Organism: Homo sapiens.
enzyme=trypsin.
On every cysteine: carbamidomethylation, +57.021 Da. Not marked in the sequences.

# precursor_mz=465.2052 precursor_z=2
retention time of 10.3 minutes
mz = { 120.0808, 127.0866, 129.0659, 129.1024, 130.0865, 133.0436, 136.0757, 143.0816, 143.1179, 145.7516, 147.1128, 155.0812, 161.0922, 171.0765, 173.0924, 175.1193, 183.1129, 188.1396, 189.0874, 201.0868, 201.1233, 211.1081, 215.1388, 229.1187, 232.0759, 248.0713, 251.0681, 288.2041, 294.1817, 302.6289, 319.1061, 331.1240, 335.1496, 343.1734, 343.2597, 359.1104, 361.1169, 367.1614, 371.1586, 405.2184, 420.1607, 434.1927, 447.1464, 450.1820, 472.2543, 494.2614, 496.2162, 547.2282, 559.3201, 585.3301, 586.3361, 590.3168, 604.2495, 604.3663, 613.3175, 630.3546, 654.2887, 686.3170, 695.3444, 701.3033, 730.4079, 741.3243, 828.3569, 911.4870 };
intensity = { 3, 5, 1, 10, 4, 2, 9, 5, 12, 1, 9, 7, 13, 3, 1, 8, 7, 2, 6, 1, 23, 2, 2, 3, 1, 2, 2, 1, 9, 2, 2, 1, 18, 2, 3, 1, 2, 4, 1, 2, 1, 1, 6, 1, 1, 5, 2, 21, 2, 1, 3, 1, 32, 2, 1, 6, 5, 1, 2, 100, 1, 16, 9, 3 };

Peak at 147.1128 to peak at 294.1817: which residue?
Between the peaks lies a gap of 147.0689, matching phenylalanine (F), for which the residue mass is 147.0684.

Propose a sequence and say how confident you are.
TSSCAEFK - confident

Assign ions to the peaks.
120.0808  immonium F
129.1024  y1-H2O
130.0865  y1-NH3
133.0436  immonium C(cam)
147.1128  y1
161.0922  a2
171.0765  b2-H2O
189.0874  b2
294.1817  y2
319.1061  SCA internal
361.1169  CAE internal
405.2184  y3-H2O
494.2614  y4
654.2887  y5
741.3243  y6
828.3569  y7

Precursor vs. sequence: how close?
A theoretical m/z of 465.2053 puts the error at -0.2 ppm.